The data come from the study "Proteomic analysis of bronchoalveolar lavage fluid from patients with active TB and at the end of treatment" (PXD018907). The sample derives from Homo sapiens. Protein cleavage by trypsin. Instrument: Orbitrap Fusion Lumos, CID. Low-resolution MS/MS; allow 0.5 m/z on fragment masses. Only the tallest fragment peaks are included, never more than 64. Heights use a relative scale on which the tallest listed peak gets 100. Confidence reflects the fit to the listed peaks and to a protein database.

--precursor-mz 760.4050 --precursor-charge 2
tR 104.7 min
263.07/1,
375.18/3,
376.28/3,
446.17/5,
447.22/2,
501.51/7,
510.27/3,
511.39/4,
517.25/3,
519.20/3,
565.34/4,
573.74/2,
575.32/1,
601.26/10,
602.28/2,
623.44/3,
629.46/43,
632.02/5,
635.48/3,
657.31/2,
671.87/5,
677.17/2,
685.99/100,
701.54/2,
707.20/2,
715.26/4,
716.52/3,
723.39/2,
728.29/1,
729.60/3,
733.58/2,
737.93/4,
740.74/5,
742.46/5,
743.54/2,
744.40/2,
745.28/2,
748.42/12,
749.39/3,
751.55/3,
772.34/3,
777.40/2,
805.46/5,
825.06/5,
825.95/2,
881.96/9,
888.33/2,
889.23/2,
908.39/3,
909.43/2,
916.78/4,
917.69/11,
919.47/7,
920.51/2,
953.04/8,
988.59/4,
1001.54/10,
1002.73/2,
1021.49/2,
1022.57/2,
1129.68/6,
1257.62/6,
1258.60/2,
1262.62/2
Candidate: [TMT6plex]-EEIFGPVQQIM
Chance of being right: 0.90
Modified residues: a TMT 6/10/11-plex tag on the N-terminus; Chemical formula: C66[13C]4H111N14[15N]O20S; Error: -0.0 ppm; Share of listed intensity explained: 20%; Cleavages seen: 6 of 10; Precursor neutral mass: 1518.795 Da
Fragment annotation:
- y(4), 519.20
- y(7), 772.34
- y(8), 919.47
- b(4), 748.42
- b(5), 805.46
- b(7), 1001.54
- b(8), 1129.68
- b(9), 1257.62
- b(3) or y(5)-17, 601.26
- prec-18^2, 751.55
- b(4)+i, 749.39
- y(8)+i, 920.51
- b(7)+i, 1002.73
- b(9)+i, 1258.60